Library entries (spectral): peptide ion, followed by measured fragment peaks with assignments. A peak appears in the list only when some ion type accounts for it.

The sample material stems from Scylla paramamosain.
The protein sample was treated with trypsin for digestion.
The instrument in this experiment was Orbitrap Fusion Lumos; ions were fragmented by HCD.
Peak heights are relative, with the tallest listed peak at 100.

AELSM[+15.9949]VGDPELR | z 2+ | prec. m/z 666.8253
picco 102.055 int. 8 [imm. E] | picco 158.092 int. 5 [y1-NH3] | picco 173.092 int. 17 [a2] | picco 175.119 int. 34 [y1] | picco 201.087 int. 26 [b2] | picco 271.176 int. 4 [y2-NH3]
picco 288.203 int. 24 [y2] | picco 314.171 int. 4 [b3] | picco 497.271 int. 10 [y4-NH3] | picco 514.298 int. 100 [y4] | picco 686.346 int. 18 [y6] | picco 785.414 int. 13 [y7]
picco 868.452 int. 9 [y8-CH4SO] | picco 932.451 int. 4 [y8] | picco 955.483 int. 21 [y9-CH4SO] | picco 1068.569 int. 6 [y10-CH4SO]
How sure: 0.99

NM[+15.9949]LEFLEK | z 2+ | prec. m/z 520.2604
picco 102.055 int. 14 [imm. E] | picco 120.081 int. 100 [imm. F] | picco 129.102 int. 40 [y1-H2O] | picco 130.086 int. 20 [y1-NH3] | picco 147.113 int. 26 [y1] | picco 198.087 int. 10 [b2-CH4SO]
picco 258.145 int. 21 [y2-H2O] | picco 262.086 int. 19 [b2] | picco 276.156 int. 13 [y2] | picco 665.350 int. 13 [y5]
How sure: 0.98

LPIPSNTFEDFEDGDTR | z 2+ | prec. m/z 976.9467
picco 112.087 int. 10 [imm. R-NH3] | picco 120.081 int. 53 [imm. F] | picco 158.092 int. 17 [y1-NH3] | picco 175.119 int. 61 [y1] | picco 183.149 int. 69 [a2] | picco 211.144 int. 42 [b2]
picco 276.166 int. 100 [y2] | picco 299.135 int. 15 [internal PSN] | picco 392.145 int. 9 [internal FED] | picco 448.215 int. 41 [y4] | picco 563.242 int. 12 [y5] | picco 839.352 int. 35 [y7]
picco 954.380 int. 11 [y8] | picco 1083.425 int. 10 [y9] | picco 1230.492 int. 12 [y10] | picco 1331.539 int. 9 [y11] | picco 1629.667 int. 15 [y14]
How sure: 0.99

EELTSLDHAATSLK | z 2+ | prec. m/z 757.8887
picco 102.055 int. 13 [a1] | picco 110.071 int. 100 [imm. H] | picco 129.102 int. 59 [y1-H2O] | picco 130.086 int. 22 [y1-NH3] | picco 147.113 int. 32 [y1] | picco 231.098 int. 66 [a2]
picco 241.082 int. 35 [b2-H2O] | picco 259.092 int. 73 [b2] | picco 260.197 int. 12 [y2] | picco 324.130 int. 11 [internal DHA] | picco 354.165 int. 10 [b3-H2O] | picco 448.276 int. 9 [y4]
picco 453.209 int. 12 [internal SLDH] | picco 519.313 int. 18 [y5] | picco 590.351 int. 18 [y6] | picco 727.409 int. 23 [y7] | picco 842.436 int. 13 [y8] | picco 955.521 int. 9 [y9]
picco 1042.555 int. 14 [y10] | picco 1143.601 int. 12 [y11]
How sure: 0.99

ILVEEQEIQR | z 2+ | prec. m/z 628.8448
picco 101.071 int. 8 [imm. Q] | picco 112.087 int. 5 [imm. R-NH3] | picco 158.092 int. 10 [y1-NH3] | picco 175.119 int. 55 [y1] | picco 185.165 int. 15 [internal LV-CO] | picco 199.180 int. 71 [a2]
picco 201.123 int. 15 [internal VE-CO] | picco 213.160 int. 6 [internal LV] | picco 227.175 int. 45 [b2] | picco 229.118 int. 11 [internal VE] | picco 240.098 int. 7 [internal EQ-H2O] | picco 242.150 int. 5 [internal IQ]
picco 258.108 int. 8 [internal EQ] | picco 286.151 int. 10 [y2-NH3] | picco 303.178 int. 12 [y2] | picco 369.140 int. 12 [internal EEQ-H2O] | picco 387.151 int. 7 [internal EEQ] | picco 416.262 int. 15 [y3]
picco 499.249 int. 5 [internal QEIQ] | picco 516.192 int. 5 [internal EEQE] | picco 545.304 int. 15 [y4] | picco 656.334 int. 7 [y5-NH3] | picco 673.362 int. 30 [y5] | picco 784.394 int. 6 [y6-H2O]
picco 802.405 int. 48 [y6] | picco 913.438 int. 17 [y7-H2O] | picco 914.421 int. 5 [y7-NH3] | picco 931.447 int. 82 [y7] | picco 1030.516 int. 100 [y8] | picco 1143.600 int. 23 [y9]
How sure: 0.99